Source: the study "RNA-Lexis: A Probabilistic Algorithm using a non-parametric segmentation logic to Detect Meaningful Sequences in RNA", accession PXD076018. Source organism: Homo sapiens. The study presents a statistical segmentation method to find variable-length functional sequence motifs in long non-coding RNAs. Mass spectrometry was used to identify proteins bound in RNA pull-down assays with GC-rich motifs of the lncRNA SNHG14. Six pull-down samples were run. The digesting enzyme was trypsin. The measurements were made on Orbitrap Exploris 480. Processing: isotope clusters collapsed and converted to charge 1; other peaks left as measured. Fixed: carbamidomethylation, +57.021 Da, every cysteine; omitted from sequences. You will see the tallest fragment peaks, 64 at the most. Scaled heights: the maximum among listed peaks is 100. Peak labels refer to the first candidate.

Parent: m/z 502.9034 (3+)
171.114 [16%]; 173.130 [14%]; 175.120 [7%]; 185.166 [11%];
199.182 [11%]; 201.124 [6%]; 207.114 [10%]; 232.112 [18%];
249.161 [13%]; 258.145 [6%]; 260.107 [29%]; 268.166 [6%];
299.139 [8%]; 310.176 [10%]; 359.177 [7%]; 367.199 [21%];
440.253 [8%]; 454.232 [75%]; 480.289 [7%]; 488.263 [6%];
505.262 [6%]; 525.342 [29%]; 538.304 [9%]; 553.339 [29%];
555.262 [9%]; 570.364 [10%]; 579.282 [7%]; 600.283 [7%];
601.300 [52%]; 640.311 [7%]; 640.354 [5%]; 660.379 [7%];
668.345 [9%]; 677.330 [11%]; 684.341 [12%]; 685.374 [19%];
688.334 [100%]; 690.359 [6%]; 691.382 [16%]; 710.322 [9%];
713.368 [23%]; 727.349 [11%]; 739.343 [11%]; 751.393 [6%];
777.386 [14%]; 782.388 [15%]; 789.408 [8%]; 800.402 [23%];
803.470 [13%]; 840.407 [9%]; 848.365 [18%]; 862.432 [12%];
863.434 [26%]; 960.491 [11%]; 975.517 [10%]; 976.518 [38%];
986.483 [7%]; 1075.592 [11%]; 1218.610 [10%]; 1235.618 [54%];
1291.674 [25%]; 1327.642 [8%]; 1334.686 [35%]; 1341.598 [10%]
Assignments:
y2+	310.176
y3+	367.199
y4+	454.232
y5+	601.300
y6+	688.334
y7+	848.365
Possible identities:
1) [Acetyl]-M[Oxidation]KVELCSFSGYK (prob. 0.98)
PTMs: acetylation on the N-terminus and oxidation on M1 | Elemental formula: C66H103N15O21S2 | Calculated mass: 1505.6894 Da | Bonds covered: 6 of 11 | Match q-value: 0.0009 | Source protein: Large ribosomal subunit protein eL24 (RPL24, P83731) | Residues: 1-12 | Residues whose order the peaks leave open: M1-L5, Y11-K12